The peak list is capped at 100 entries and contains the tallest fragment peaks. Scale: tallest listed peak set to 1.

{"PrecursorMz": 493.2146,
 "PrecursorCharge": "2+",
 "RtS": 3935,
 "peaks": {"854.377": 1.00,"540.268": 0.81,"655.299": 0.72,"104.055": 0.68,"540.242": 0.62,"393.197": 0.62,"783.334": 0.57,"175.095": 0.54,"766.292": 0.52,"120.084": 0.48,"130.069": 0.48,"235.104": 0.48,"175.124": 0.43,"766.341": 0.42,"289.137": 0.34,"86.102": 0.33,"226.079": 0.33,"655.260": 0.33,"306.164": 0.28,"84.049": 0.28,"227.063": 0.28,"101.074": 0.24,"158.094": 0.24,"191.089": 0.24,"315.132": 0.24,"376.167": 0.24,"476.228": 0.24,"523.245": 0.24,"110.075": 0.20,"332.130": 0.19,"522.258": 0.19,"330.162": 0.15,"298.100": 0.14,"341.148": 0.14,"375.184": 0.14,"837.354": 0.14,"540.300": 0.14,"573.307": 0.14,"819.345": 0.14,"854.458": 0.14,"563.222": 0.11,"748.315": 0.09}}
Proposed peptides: {"MAQDFSMR": "99%"}
PTMs: none; Calculated mass: 984.4157 Da; Share of listed intensity explained: 47%; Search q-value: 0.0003; Protein match: DNA gyrase subunit A (gyrA, P48370); Neutral mass: 984.415 Da; Order not fixed by the main ion series: M1-Q3
Peak identities: y4 540.268, y5 655.299, Imm-M 104.055, y3 393.197, a2 175.095, Imm-F 120.084, y1 175.124, y6-NH3 766.341, y2-NH3 289.137, y2 306.164, y1-NH3 158.094, int(AQD) 315.132, y3-NH3 376.167, y4-NH3 523.245, y4-H2O 522.258, y3-H2O 375.184, y7-NH3 837.354

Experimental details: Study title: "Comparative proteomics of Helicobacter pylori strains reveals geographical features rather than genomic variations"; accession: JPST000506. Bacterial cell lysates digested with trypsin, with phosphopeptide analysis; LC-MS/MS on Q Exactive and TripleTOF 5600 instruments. Sample conditions: organism: Helicobacter pylori. The sample was digested using trypsin.